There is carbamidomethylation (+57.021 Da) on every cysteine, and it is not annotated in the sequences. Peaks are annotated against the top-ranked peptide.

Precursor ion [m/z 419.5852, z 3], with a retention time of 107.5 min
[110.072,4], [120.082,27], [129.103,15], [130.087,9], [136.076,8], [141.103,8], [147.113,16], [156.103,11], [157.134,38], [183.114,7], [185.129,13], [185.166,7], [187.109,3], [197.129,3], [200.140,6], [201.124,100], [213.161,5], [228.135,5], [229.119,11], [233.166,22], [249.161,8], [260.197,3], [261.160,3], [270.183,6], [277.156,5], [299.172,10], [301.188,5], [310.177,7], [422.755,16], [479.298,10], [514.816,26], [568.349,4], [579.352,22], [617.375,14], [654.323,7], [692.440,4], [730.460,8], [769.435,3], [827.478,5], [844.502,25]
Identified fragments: 147.113 y1 +K; 260.197 y2 +L; 617.375 y5 +SRN; 730.460 y6 +I; 844.502 y7 +N; 422.755 y7(2+); 479.298 y8(2+) +I; 514.816 y9(2+) +A; 229.119 b2 +DI; 129.103 y1-18; 130.087 y1-17; 827.478 y7-17; 201.124 a2; 157.134 internal IA-28; 185.129 internal IA; 200.140 internal IN-28; 228.135 internal IN; 299.172 internal AIN
Ranking: {"DIAINISRNLK": "confident"}
PTMs: none
Chemical formula: C54H97N17O17
Monoisotopic mass: 1255.7248 Da
Error: +7.1 ppm
Intensity explained: 65%
From protein: Biogenesis of lysosome-related organelles complex 1 subunit 2 (BLOC1S2, Q6QNY1)
Location: 82-92
Organism: Homo sapiens
Precursor neutral mass: 1255.734 Da
Stretches of unproven order: D1-I2, S7-N9

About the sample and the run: Sample from Homo sapiens. Experimental condition: material: colorectal tissue, microdissected cells (FFPE); clinical group: cancer. The peptides result from digestion with trypsin. Spectra were acquired by HCD fragmentation.